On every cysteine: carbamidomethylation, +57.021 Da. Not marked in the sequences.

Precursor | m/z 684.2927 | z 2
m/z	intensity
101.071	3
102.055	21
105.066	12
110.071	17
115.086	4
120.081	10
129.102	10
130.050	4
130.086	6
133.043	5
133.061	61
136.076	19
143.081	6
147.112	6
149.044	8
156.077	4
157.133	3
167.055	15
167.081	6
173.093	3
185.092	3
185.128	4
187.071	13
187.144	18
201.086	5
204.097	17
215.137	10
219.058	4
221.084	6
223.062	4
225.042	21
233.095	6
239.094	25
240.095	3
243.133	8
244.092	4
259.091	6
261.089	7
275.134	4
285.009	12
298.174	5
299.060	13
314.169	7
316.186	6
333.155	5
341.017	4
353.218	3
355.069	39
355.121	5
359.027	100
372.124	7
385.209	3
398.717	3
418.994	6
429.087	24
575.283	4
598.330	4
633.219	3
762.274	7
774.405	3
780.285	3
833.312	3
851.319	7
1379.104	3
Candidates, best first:
  EMEENFALEAAN (near certain)
Modified residues: none; Precursor mass error: -0.2 ppm; Protein's organism: Rattus norvegicus; Measured neutral mass: 1366.571 Da
Matched peaks: 133.06 (y1), 102.06 (a1), 204.10 (y2), 187.07 (y2-NH3), 120.08 (imm(F)), 762.27 (b6-H2O), 314.17 (int(ALE)), 372.12 (b3-H2O), 851.32 (b7), 261.09 (b2), 233.10 (a2), 333.16 (int(NFA)), 275.13 (y3), 780.29 (b6), 633.22 (b5), 833.31 (b7-H2O), 385.21 (int(ALEA))

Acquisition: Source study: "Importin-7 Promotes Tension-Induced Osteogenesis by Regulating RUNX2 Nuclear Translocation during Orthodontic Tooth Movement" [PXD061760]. Source organism: Rattus norvegicus. Experimental condition: material: bone marrow mesenchymal stem cells (lysate); pull-down: anti-IPO7 antibody; extract: immunoprecipitate. Digest: trypsin. Instrument for these spectra: Q Exactive. Fragment m/z values are singly charged equivalents where a charge could be assigned, and as recorded otherwise.